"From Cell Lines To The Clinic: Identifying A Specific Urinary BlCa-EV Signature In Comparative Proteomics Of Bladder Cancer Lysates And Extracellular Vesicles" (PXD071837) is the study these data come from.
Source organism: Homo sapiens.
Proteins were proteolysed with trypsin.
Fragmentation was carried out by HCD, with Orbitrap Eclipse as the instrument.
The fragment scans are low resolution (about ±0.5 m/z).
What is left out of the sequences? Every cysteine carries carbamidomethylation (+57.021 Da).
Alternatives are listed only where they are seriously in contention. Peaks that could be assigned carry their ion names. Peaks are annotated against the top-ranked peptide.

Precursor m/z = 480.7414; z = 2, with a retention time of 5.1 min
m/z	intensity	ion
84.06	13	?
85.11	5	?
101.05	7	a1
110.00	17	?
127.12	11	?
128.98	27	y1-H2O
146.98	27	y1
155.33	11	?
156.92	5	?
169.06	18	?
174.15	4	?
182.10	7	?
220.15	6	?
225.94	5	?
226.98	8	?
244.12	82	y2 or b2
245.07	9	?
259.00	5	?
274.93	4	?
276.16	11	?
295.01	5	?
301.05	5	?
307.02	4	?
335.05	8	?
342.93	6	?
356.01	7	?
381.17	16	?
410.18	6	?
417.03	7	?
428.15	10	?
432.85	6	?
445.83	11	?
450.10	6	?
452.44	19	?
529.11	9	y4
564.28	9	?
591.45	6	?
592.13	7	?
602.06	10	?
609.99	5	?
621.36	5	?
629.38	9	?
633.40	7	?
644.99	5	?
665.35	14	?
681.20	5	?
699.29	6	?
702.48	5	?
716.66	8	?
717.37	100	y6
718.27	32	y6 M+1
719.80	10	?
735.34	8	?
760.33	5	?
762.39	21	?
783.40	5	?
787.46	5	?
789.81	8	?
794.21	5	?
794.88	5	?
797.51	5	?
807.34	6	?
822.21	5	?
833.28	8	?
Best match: QDSTERPK
Probability: 70%
Next best: RTSQEDPK (15%)